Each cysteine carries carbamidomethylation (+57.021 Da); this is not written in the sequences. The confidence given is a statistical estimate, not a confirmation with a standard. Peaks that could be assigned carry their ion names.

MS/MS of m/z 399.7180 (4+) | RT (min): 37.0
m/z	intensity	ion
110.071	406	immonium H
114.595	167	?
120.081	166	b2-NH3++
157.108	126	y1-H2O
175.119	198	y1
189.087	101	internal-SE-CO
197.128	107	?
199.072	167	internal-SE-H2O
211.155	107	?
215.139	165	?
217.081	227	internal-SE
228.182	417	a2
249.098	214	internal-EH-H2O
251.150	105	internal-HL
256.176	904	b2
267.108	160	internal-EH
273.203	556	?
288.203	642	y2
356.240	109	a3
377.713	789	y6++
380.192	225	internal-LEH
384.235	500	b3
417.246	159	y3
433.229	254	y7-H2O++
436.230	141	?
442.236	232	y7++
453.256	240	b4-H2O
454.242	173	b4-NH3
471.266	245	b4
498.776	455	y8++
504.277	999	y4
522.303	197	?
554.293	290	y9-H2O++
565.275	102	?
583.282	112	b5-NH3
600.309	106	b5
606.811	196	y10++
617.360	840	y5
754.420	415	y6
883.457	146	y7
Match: RVQSELEHLSELR, probability 99%
Elemental formula: C67H114N22O23
Monoisotopic mass: 1594.8427 Da
Explained intensity: 87%
Backbone bonds with an ion: 11 of 12
From protein: Cilia- and flagella-associated protein 119 (CFAP119, A1A4V9)
Order not fixed by the main ion series: R1-V2

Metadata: organism=Homo sapiens. The fragmentation method was HCD.